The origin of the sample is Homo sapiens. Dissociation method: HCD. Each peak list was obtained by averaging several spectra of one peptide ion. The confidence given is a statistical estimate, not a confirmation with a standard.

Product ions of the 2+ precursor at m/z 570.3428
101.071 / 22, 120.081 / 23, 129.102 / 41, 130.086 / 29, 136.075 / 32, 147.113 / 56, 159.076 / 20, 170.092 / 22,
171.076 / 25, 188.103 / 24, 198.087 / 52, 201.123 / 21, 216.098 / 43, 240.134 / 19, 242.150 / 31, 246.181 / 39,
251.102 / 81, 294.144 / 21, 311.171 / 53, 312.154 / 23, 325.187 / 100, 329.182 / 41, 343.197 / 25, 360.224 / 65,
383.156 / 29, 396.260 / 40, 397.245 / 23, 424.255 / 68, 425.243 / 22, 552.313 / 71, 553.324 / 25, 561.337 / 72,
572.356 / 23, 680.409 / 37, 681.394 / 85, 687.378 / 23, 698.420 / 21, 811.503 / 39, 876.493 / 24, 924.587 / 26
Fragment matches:
ion	m/z
a1+	101.071
y1-H2O+	129.102
y1-NH3+	130.086
y1+	147.113
a2+	188.103
b2-H2O+	198.087
SL internal	201.123
b2+	216.098
LQ internal	242.150
y2+	246.181
b3-H2O+	311.171
b3-NH3+	312.154
PLN internal	325.187
b3+	329.182
y3-NH3+	343.197
y3+	360.224
b4-H2O+	424.255
b4-NH3+	425.243
b5-H2O+	552.313
b5-H2O+ 13C	553.324
prec-H2O++	561.337
y6-NH3+	681.394
y6+	698.420
y7+	811.503
b8-H2O+	876.493
y8+	924.587
Best match: QSLLQPLNVK - 0.99
Modifications: none | Calculated monoisotopic mass: 1138.6710 Da | Share of listed intensity explained: 73% | Bond coverage: 6 of 9 | Protein match: Keratin, type II cytoskeletal 2 epidermal (KRT2, P35908) | Position in protein: 157-166